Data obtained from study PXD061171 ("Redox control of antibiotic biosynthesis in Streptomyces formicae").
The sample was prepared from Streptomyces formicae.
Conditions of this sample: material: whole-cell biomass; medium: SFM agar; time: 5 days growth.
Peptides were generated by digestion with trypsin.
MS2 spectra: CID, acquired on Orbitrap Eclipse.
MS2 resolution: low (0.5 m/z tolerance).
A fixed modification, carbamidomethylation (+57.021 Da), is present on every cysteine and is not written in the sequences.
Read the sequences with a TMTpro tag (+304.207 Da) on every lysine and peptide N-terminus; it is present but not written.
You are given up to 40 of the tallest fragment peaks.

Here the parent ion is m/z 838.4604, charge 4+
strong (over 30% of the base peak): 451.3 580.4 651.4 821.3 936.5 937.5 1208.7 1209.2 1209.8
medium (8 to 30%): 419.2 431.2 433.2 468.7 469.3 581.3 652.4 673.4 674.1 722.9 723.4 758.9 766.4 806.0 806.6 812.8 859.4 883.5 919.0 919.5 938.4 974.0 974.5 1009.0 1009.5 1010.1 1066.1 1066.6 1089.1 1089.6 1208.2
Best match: SDVCAVPAAGIVAEAMVALTLADAVAEK (strong)
Mods: only the fixed ones
Formula: C134[13C]14H250N32[15N]4O46S2
Calculated monoisotopic mass: 3349.8122 Da
Mass error: +0.1 ppm
Backbone bonds with an ion: 9 of 27
From protein: Chorismate synthase (aroC, A0A291Q388)
Protein positions: 347-374
Species: Streptomyces formicae
Order not shown by the fragments: S1-C4, A5-A9, G10-A13, E14-A18, L19-A22, A24-V25
Fragment assignments: 451.3 -> y1 | 468.7 -> y6^2 or b6^2 | 580.4 -> y2 | 581.3 -> y2+i | 651.4 -> y3 | 652.4 -> y3+i | 766.4 -> b4 | 821.3 -> y5 | 919.0 -> y15^2 | 919.5 -> y6-NH3 | 936.5 -> y6 | 937.5 -> y6+i | 1009.0 -> b18^2 | 1089.1 -> y19^2 | 1208.2 -> y22^2 or b22^2